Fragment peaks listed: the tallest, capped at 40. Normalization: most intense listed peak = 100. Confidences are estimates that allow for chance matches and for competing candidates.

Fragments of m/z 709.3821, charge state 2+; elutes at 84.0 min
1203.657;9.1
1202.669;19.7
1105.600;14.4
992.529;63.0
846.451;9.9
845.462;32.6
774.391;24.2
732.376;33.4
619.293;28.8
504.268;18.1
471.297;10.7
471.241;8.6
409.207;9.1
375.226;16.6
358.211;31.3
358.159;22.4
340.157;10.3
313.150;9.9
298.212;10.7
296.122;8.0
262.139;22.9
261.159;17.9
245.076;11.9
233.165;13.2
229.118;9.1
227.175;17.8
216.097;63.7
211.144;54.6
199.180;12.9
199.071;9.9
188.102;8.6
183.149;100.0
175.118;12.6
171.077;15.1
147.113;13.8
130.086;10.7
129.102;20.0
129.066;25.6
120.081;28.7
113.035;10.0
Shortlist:
* TNPLFLLDEIDK | 99%
Share of listed intensity explained: 84% | Backbone bonds with an ion: 10 of 11
Fragment ions: F immonium = 120.081, y1-18 = 129.102, y1-17 = 130.086, y1 = 147.113, int. PL-28 = 183.149, a2 = 188.102, b2-17 = 199.071, int. LL-28 = 199.180, int. PL = 211.144, b2 = 216.097, int. LL = 227.175, int. LD = 229.118, int. LF-28 = 233.165, int. DE = 245.076, int. LF = 261.159, y2 = 262.139, b3-17 = 296.122, b3 = 313.150, int. LDE = 358.159, int. PLF = 358.211, y3 = 375.226, b4-17 = 409.207, int. LLDE = 471.241, int. PLFL = 471.297, y4 = 504.268, y5 = 619.293, y6 = 732.376, y7 = 845.462, y8 = 992.529, y10 = 1202.669

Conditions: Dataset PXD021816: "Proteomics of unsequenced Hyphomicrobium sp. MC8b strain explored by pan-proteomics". The sample analysed here came from Hyphomicrobium sp. MC8b. The sample: strain: MC8b; material: cells; medium: mineral minimal medium; time: exponential phase; genome: PRJEB40967. Proteolysis was carried out with trypsin. The instrument used was Q Exactive HF.